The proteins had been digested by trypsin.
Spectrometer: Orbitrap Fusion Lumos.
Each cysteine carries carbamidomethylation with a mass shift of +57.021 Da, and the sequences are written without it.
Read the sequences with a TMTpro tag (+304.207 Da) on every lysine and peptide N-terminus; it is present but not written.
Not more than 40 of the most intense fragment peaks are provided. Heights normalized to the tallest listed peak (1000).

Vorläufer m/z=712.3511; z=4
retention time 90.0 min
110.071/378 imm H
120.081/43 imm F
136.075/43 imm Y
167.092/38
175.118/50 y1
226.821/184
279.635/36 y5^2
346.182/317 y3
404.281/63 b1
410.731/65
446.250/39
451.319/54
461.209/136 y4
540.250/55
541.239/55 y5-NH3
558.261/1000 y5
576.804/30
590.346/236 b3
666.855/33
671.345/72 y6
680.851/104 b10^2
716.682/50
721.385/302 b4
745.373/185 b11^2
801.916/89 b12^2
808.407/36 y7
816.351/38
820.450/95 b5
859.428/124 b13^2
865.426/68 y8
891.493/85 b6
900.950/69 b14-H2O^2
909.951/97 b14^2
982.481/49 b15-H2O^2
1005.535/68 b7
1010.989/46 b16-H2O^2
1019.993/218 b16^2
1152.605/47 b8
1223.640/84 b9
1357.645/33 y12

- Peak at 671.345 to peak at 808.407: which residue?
  The gap equals 137.062 and corresponds to histidine (H), which has a residue mass of 137.059.

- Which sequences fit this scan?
  VADMVANFAHEIDTYGHIPN(+0.98)GNR
Probability: 98%

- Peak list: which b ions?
  b1, b3, b4, b5, b6, b7, b8, b9, b10, b11, b12, b13, b14 and b16.

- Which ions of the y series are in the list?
  y1, y3, y4, y5, y6, y7, y8 and y12.

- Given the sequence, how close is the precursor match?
  theoretical_mz=712.3517; error=-0.9 ppm.

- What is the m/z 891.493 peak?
  m/z: 891.493 | Ion: b6 | Description: the first 6 residues (VADMVA), charge 1+